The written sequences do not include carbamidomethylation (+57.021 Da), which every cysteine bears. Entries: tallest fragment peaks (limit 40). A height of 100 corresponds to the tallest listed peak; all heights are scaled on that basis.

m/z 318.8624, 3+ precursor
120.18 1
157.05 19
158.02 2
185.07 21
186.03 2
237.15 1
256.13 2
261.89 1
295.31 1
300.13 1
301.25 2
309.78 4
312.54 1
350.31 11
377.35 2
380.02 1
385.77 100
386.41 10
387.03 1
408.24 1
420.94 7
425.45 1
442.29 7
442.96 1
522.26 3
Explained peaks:
157.05  a2 or y1-18
185.07  b2
256.13  b3
350.31  y6(2+)
385.77  y7(2+)
442.29  y8(2+)
Likeliest peptide: ALAPEAVKR
Conf.: very strong
Modified residues: none
Intensity explained: 78%
Source protein: Aspartate-semialdehyde dehydrogenase (asd, A0A7W0BXE3)
Location: 82-90
Protein's organism: Thermaerobacillus caldiproteolyticus
Residues whose order the peaks leave open: P4-R9

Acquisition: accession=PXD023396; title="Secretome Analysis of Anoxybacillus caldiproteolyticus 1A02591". The sample under study is from Thermaerobacillus caldiproteolyticus. Experimental condition: strain: 1A02591; material: culture supernatant (secretome); medium: casein medium (0.3% casein, 0.2% yeast extract, artificial seawater, pH 7.5); time: 12 h growth at 55°C; extract: TCA/acetone precipitated proteins, trypsin digest; genome: JAEILW000000000. Protease used: trypsin. Fragmentation by CID; spectra measured on LTQ Orbitrap Elite. Low-resolution MS/MS; allow 0.5 m/z on fragment masses.